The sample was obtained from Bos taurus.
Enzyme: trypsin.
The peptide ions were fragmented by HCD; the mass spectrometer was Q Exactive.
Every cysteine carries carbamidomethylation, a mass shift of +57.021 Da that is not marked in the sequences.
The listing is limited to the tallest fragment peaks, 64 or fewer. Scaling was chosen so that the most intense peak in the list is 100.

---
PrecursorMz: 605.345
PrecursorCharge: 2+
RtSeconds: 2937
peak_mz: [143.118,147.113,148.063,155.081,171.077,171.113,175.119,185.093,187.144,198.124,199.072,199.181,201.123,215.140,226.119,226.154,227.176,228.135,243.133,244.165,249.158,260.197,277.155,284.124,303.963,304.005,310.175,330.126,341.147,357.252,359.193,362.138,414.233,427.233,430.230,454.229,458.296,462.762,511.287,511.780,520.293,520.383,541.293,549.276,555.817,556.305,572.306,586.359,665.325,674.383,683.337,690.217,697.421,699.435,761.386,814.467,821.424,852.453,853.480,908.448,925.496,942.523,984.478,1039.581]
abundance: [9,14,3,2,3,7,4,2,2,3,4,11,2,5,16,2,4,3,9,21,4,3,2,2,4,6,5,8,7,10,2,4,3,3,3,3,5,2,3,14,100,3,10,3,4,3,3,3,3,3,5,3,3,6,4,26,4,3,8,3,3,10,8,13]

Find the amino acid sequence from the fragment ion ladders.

The 2+ precursor at m/z 605.345 corresponds to a neutral mass of 1208.675 Da.

The y series is read from the C-terminus and starts from water plus a proton (19.018):
y1 147.113: +128.095 = K
y2 260.197: +113.084 = L/I
y3 357.252: +97.055 = P
y4 458.296: +101.044 = T
y5 586.359: +128.063 = Q
y6 699.435: +113.076 = L/I
y7 814.467: +115.032 = D
y8 942.523: +128.056 = Q
y9 1039.581: +97.058 = P
Whole peptide (MH+) minus the last y ion: 170.10 = a gap consistent with A + V, or G + L/I

Putting the steps together: <gap 170.10>PQDLQTPLK. This is not a full sequence. L is written for L/I.

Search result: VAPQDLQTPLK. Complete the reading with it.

VA accounts for the 170.10 gap (calc. 170.106).
Whole peptide: calculated 1208.676 Da, measured 1208.675.

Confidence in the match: 99%
Fragment annotation: 147.113 y_1 +K | 260.197 y_2 +L | 357.252 y_3 +P | 458.296 y_4 +T | 586.359 y_5 +Q | 699.435 y_6 +L | 814.467 y_7 +D | 942.523 y_8 +Q | 1039.581 y_9 +P | 520.293 y_9²⁺ | 555.817 y_10²⁺ +A | 171.113 b_2 +VA | 925.496 y_8-NH3 | 462.762 y_8-H2O²⁺ | 511.287 y_9-H2O²⁺ | 511.780 y_9-NH3²⁺ | 143.118 a_2 | 198.124 internal PQ-CO | 226.119 internal PQ | 341.147 internal PQD | 454.229 internal PQDL | 683.337 internal PQDLQT